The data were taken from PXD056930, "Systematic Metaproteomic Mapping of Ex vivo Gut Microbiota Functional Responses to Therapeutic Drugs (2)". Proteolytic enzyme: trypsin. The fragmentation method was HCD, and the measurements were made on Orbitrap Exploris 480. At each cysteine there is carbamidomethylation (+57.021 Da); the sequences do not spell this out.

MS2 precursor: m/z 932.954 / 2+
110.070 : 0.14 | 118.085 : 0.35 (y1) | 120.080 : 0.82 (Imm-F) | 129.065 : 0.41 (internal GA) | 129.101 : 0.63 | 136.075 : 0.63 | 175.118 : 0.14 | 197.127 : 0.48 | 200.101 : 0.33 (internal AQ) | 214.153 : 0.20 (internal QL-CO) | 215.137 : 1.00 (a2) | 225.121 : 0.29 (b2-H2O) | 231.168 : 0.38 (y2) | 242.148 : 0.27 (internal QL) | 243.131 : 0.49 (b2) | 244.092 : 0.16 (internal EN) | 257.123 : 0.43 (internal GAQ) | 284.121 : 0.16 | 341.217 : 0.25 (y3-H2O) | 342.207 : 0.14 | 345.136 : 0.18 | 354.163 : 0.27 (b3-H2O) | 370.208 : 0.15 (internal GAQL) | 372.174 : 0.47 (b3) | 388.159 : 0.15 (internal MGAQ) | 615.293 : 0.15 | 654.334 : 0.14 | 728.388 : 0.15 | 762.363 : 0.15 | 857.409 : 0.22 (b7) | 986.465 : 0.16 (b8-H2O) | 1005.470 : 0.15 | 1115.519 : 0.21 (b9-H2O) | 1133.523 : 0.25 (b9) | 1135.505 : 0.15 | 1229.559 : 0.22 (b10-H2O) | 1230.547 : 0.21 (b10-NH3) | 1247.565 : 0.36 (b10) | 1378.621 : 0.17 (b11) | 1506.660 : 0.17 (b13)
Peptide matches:
  EIELKDEFENMGAQLV [0.99]
PTMs: none; Molecular formula: C81H129N19O29S; Intensity explained: 71%; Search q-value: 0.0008; Peptide ends: one end was not made by the enzyme; Residues the ladder does not order: E1-I2, L4-E7, F8-E9, G12-A13